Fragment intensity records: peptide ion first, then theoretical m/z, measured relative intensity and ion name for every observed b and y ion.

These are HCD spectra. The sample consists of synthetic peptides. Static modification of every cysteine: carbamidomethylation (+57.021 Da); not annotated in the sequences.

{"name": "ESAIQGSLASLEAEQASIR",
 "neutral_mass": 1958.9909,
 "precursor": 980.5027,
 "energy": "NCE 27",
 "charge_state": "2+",
 "mz": [288.119, 288.203, 375.235, 401.203, 446.272, 529.262, 574.331, 703.373, 774.410, 780.405, 836.947, 857.436, 903.453, 944.468, 1016.537, 1103.569, 1174.606, 1287.690, 1374.722, 1431.744, 1559.802],
 "intensity": [43, 4, 22, 29, 9, 21, 18, 16, 34, 24, 8, 18, 59, 5, 33, 96, 100, 33, 20, 95, 53],
 "label": ["b3", "y2", "y3", "b4", "y4", "b5", "y5", "y6", "y7", "y15^2", "y16^2", "b9", "y8", "b10", "y9", "y10", "y11", "y12", "y13", "y14", "y15"]}

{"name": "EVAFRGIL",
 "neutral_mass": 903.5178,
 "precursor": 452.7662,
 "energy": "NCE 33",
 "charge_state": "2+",
 "mz": [132.102, 229.118, 458.309, 605.377, 660.346, 676.414, 773.430, 775.482],
 "intensity": [22, 5, 11, 30, 3, 100, 2, 3],
 "label": ["y1", "b2", "y4", "y5", "b6", "y6", "b7", "y7"]}

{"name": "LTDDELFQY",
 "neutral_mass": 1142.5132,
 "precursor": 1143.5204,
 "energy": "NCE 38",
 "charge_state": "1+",
 "mz": [182.081, 215.139, 310.140, 330.166, 445.193, 574.235, 687.320],
 "intensity": [22, 100, 10, 41, 82, 63, 7],
 "label": ["y1", "b2", "y2", "b3", "b4", "b5", "b6"]}

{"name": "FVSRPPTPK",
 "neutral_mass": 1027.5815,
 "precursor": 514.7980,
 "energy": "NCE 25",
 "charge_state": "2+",
 "mz": [147.113, 244.166, 247.144, 334.176, 345.213, 391.730, 393.219, 441.264, 441.745, 490.277, 539.319, 695.420, 782.452, 785.430, 881.520],
 "intensity": [6, 74, 35, 2, 1, 6, 2, 7, 3, 17, 12, 4, 100, 78, 11],
 "label": ["y1", "y2", "b2", "b3", "y3", "y7^2", "b7^2", "y8^2", "b8^2", "b4", "y5", "y6", "y7", "b7", "y8"]}

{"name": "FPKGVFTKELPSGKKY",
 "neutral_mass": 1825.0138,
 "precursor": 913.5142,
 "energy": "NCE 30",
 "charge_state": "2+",
 "mz": [245.128, 310.176, 373.223, 430.245, 438.271, 495.293, 529.313, 582.325, 676.382, 679.377, 727.406, 758.930, 777.429, 791.454, 792.461, 822.977, 839.980, 905.524, 921.504, 1034.567, 1049.599, 1147.651, 1150.647, 1297.715, 1331.736, 1396.783, 1453.805],
 "intensity": [21, 56, 38, 18, 14, 7, 48, 7, 28, 84, 12, 53, 13, 83, 28, 100, 79, 15, 12, 15, 16, 61, 25, 50, 6, 6, 45],
 "label": ["b2", "y2", "b3", "b4", "y3", "y4", "b5", "y5", "b6", "y6", "y13^2", "b14^2", "b7", "y14^2", "y7", "b15^2", "y15^2", "b8", "y8", "b9", "y9", "b10", "y10", "y11", "b12", "y12", "y13"]}

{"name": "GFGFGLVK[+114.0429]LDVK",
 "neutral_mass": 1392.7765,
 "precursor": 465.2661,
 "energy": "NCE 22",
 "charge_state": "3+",
 "mz": [147.113, 205.097, 246.181, 262.119, 358.719, 361.208, 408.253, 409.187, 464.795, 466.208, 474.292, 493.306, 566.840, 574.809, 579.293, 595.351, 678.361, 716.430, 815.499, 928.583, 985.604],
 "intensity": [6, 28, 22, 13, 9, 7, 11, 1, 5, 1, 16, 18, 13, 2, 4, 100, 2, 20, 13, 1, 5],
 "label": ["y1", "b2", "y2", "b3", "y5^2", "y3", "y6^2", "b4", "y7^2", "b5", "y4", "y8^2", "y9^2", "b10^2", "b6", "y10^2", "b7", "y5", "y6", "y7", "y8"]}

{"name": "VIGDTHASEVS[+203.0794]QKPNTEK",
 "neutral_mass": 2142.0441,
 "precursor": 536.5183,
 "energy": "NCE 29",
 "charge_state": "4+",
 "mz": [147.113, 213.160, 270.181, 276.155, 358.701, 377.203, 385.208, 422.730, 455.717, 486.256, 491.246, 519.258, 553.272, 588.299, 623.315, 625.297, 644.304, 681.999, 694.352, 716.394, 778.384, 844.452, 910.427, 1009.495],
 "intensity": [16, 100, 6, 4, 2, 5, 8, 1, 5, 7, 4, 25, 1, 81, 6, 1, 9, 1, 4, 19, 64, 7, 14, 7],
 "label": ["y1", "b2", "b3", "y2", "y6^2", "y3", "b4", "y7^2", "b9^2", "b5", "y4", "b13^3", "y13^3", "y5", "b6", "y15^3", "y16^3", "y17^3", "b7", "y6", "b13^2", "y7", "b9", "b10"]}

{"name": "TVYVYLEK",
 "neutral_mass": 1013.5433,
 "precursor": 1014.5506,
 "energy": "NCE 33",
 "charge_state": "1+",
 "mz": [147.113, 201.123, 276.155, 364.187, 389.239, 463.255, 552.303, 626.318, 651.371, 739.403, 814.435],
 "intensity": [8, 36, 19, 100, 28, 47, 53, 13, 17, 4, 17],
 "label": ["y1", "b2", "y2", "b3", "y3", "b4", "y4", "b5", "y5", "b6", "y6"]}

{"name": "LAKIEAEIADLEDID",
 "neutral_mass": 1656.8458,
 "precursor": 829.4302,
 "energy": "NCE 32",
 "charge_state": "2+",
 "mz": [185.128, 247.129, 313.223, 426.307, 527.793, 555.350, 626.387, 755.430, 868.514, 939.551, 1054.578, 1167.662, 1296.705, 1411.731],
 "intensity": [13, 46, 17, 29, 40, 35, 35, 73, 58, 33, 100, 21, 11, 63],
 "label": ["b2", "y2", "b3", "b4", "b10^2", "b5", "b6", "b7", "b8", "b9", "b10", "b11", "b12", "b13"]}

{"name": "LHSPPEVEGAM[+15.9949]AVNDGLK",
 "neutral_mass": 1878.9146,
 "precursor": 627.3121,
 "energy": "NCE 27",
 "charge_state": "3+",
 "mz": [147.113, 251.150, 260.197, 266.648, 317.218, 331.169, 338.182, 358.701, 380.703, 432.218, 435.235, 445.224, 467.737, 473.735, 496.247, 509.254, 532.288, 546.288, 560.769, 582.771, 610.303, 618.290, 645.357, 661.330, 667.824, 716.394, 723.351, 760.399, 771.877, 815.393, 863.429, 889.441, 934.466, 946.463, 991.488, 1017.500, 1120.530, 1164.535, 1219.599, 1235.573, 1445.694],
 "intensity": [9, 28, 3, 1, 17, 7, 17, 2, 14, 48, 2, 18, 14, 45, 18, 28, 2, 48, 11, 20, 6, 9, 65, 63, 2, 100, 3, 44, 9, 5, 66, 29, 11, 22, 41, 22, 13, 1, 1, 1, 2],
 "label": ["y1", "b2", "y2", "b5^2", "y3", "b6^2", "b3", "y7^2", "b7^2", "y8^2", "b4", "b8^2", "y9^2", "b9^2", "y10^2", "b10^2", "b5", "y5", "y11^2", "b11^2", "y12^2", "b12^2", "y6", "b6", "b13^2", "y7", "y14^2", "b7", "y15^2", "y16^2", "y8", "b8", "y9", "b9", "y10", "b10", "y11", "b11", "y12", "b12", "y14"]}